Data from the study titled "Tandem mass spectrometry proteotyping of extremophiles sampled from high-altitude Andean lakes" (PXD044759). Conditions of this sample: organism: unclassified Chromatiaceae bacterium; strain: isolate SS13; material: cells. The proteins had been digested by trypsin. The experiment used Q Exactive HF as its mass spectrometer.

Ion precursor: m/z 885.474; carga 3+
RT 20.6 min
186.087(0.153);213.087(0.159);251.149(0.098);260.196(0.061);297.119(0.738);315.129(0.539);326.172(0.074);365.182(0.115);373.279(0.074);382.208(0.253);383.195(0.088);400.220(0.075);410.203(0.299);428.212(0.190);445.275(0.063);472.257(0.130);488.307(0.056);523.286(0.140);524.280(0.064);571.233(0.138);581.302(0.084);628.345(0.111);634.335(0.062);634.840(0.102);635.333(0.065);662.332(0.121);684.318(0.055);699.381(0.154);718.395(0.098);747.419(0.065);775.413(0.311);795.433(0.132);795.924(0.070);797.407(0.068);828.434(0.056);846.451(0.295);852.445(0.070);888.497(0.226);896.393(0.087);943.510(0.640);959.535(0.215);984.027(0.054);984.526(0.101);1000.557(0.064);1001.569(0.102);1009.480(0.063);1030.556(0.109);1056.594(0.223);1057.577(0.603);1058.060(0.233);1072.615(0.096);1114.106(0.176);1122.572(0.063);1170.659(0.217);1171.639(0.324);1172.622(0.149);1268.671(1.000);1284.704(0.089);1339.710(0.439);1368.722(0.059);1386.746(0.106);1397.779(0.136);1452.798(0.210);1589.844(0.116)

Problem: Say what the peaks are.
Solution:
260.196: y2 +IK
373.279: y3 +L
488.307: y4 +D
718.395: y6 +TE
846.451: y7 +Q
943.510: y8 +P
472.257: y8²⁺
1056.594: y9 +L
1171.639: y10 +D
1268.671: y11 +P
634.840: y11²⁺
1339.710: y12 +A
1452.798: y13 +L
1589.844: y14 +H
795.433: y14²⁺
984.027: y17²⁺ +TYL
1057.577: y18²⁺ +F
1114.106: y19²⁺ +L
1170.659: y20²⁺ +I
315.129: b3 +EGQ
428.212: b4 +I
1386.746: b12
828.434: y7-H2O
297.119: b3-H2O
410.203: b4-H2O
523.286: b5-H2O
524.280: b5-NH3
1368.722: b12-H2O
400.220: a4
186.087: internal GQ
213.087: internal PD
251.149: internal LH
326.172: internal PDL
571.233: internal PQTED
684.318: internal PQTEDL
984.526: y17²⁺ iso1

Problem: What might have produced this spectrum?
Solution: {"EGQILFTYLHLAPDLPQTEDLIK": "high"}